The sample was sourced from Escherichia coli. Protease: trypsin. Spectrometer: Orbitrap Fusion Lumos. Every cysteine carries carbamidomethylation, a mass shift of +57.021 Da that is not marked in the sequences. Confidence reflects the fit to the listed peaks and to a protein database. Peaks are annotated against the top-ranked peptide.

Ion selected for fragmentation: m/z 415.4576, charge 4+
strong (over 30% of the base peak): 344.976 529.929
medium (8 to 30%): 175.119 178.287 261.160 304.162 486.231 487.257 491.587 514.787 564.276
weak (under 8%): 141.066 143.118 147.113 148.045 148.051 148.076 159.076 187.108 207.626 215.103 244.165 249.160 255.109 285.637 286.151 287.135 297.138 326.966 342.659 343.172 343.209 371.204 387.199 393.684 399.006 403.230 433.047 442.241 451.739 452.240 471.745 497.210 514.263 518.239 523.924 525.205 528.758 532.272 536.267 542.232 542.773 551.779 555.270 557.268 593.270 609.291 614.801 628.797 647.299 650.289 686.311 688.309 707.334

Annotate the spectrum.
175.119 is y1, 304.162 is y2, 403.230 is y3, 532.272 is y4, 647.299 is y5, 451.739 is y7²⁺, 487.257 is y8²⁺, 551.779 is y9²⁺, 609.291 is y10²⁺, 491.587 is y12³⁺, 529.929 is y13³⁺, 343.172 is b3, 442.241 is b4, 557.268 is b5, 686.311 is b6, 564.276 is b10²⁺, 628.797 is b11²⁺, 286.151 is y2-H2O, 287.135 is y2-NH3, 514.263 is y4-H2O, 542.773 is y9-H2O²⁺, 555.270 is b10-H2O²⁺, 159.076 is a2, 371.204 is int(DRV), 486.231 is int(DRVD)

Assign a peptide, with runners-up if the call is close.
ADRVDEARVDEVER (secure, 99%)

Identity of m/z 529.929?
The ion at m/z 529.929 is y13³⁺, corresponding to the last 13 residues (DRVDEARVDEVER), charge 3+.